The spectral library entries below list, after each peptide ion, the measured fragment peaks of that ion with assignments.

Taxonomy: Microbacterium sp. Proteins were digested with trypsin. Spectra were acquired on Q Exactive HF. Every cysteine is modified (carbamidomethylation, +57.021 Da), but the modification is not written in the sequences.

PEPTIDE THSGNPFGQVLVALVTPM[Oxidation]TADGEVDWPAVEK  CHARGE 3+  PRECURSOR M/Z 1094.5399
239.12	10	b2+
245.10	22	int. PM[Oxidation]
258.15	8	y2-H2O+
276.16	26	y2+
284.20	10	int. LVA
302.52	11	?
307.76	7	?
346.14	7	int. TPM[Oxidation]
397.21	9	int. PAVE
497.21	8	b5+
532.21	9	int. PM[Oxidation]TAD
543.31	100	y5+
623.30	7	?
729.39	51	y6+
844.42	12	y7+
926.40	10	b9+
943.48	11	y8+
1025.48	22	b10+
1129.56	29	y10+
1138.57	27	b11+
1237.64	42	b12+
1244.58	22	y11+
1308.67	43	b13+
1315.61	9	y12+
1416.68	12	y13+
1421.75	12	b14+
1520.84	36	b15+
1596.75	28	y15-CH4SO+
1603.85	7	b16-H2O+
1604.86	10	b16-NH3+
1621.88	23	b16+
1622.88	31	b16+ iso1
1660.75	51	y15+
1761.82	10	y16+
1762.80	8	?
Probability correct: 99%

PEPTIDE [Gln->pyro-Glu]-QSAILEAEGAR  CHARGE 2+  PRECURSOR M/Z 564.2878
84.05	2	a1+
84.08	6	?
86.10	100	L/I immonium
101.07	2	Q immonium
102.06	2	E immonium
103.48	1	?
110.07	5	?
112.09	1	R-NH3 immonium
120.08	10	?
129.10	11	?
136.08	7	?
147.11	2	?
157.13	7	?
158.09	2	y1-NH3+
175.12	12	y1+
185.09	2	?
199.18	2	?
201.12	1	?
204.14	2	?
213.09	5	?
215.14	5	int. LE-CO
224.10	4	?
243.13	5	int. LE
264.22	1	?
303.18	8	y3+
314.13	4	?
355.20	20	a4+
383.19	14	b4+
432.22	4	y4+
503.26	18	y5+
614.29	2	y6-H2O+
632.30	23	y6+
745.38	30	y7+
755.39	1	?
Probability correct: 99%

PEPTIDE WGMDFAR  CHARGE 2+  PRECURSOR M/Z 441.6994
70.07	4	?
72.08	12	?
73.14	3	?
74.06	3	?
86.10	11	?
104.05	18	M immonium
120.08	15	F immonium
130.06	32	?
132.08	29	?
136.08	4	?
144.08	4	?
159.09	100	W immonium
170.06	77	?
171.09	4	?
175.12	23	y1+
190.07	23	?
199.09	12	?
217.10	5	?
227.08	26	?
229.13	4	y2-NH3+
244.11	7	b2+
246.16	6	y2+
302.53	6	?
393.22	33	y3+
508.25	21	y4+
639.29	13	y5+
696.31	44	y6+
734.07	3	?
Probability correct: 99%